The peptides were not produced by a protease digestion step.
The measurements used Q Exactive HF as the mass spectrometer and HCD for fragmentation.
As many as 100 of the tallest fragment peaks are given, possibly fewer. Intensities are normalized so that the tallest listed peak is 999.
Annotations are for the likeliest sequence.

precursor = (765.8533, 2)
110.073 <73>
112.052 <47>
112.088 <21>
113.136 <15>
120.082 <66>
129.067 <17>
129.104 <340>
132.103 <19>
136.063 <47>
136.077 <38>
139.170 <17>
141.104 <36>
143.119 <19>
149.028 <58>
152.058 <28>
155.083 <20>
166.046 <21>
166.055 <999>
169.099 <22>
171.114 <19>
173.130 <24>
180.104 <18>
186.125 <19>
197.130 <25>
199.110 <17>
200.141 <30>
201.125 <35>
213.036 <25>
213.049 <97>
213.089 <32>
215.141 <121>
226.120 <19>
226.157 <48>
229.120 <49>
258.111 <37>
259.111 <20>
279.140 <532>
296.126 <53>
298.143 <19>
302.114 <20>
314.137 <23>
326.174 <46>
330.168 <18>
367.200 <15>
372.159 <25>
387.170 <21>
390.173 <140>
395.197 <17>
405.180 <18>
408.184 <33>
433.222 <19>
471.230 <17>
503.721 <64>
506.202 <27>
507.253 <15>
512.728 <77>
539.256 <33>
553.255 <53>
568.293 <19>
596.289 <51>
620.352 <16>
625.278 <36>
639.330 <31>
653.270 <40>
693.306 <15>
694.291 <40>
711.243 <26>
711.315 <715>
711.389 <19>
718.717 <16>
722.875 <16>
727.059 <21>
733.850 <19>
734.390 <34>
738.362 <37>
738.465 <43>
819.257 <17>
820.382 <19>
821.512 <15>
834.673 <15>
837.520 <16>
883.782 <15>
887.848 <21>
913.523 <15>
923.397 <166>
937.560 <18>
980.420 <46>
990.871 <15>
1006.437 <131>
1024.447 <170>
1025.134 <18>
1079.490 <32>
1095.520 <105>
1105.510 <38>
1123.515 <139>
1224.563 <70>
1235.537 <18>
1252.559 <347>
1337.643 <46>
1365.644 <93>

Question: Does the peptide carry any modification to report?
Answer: Yes, the peptide is modified: oxidation on M12.

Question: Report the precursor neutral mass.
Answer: 1529.692 Da, where the mass equals 2 times (m/z − 1.00728).

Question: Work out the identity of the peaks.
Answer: 112.09 [immonium R-17], 120.08 [immonium F], 136.08 [immonium Y], 166.06 [y1], 173.13 [internal TV-28], 201.13 [internal TV], 213.09 [internal DP], 215.14 [y2-64], 229.12 [internal VE], 279.14 [y2], 296.13 [internal PDT-18], 314.14 [internal PDT], 330.17 [internal TVE], 390.17 [y3-18], 408.18 [y3], 433.22 [b3], 503.72 [b8-18^2], 507.25 [y4], 512.73 [b8^2], 553.26 [b9-18^2], 568.29 [a4], 596.29 [b4], 693.31 [b5-18], 694.29 [b5-17], 711.32 [b5], 733.85 [parent-64^2], 820.38 [y7], 923.40 [b7], 1006.44 [b8-18], 1024.45 [b8], 1095.52 [a9], 1105.51 [b9-18], 1123.52 [b9], 1224.56 [a10], 1235.54 [b10-17], 1252.56 [b10], 1337.64 [a11], 1365.64 [b11]

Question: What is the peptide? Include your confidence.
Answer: REFYDPDTVELM[Oxidation]
Probability: 0.99
Close rivals: none

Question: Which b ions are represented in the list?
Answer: b3, b4, b5, b7, b8, b9, b10 and b11.

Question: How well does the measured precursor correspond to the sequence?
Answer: Calculated m/z 765.8427 implies an error of +13.9 ppm.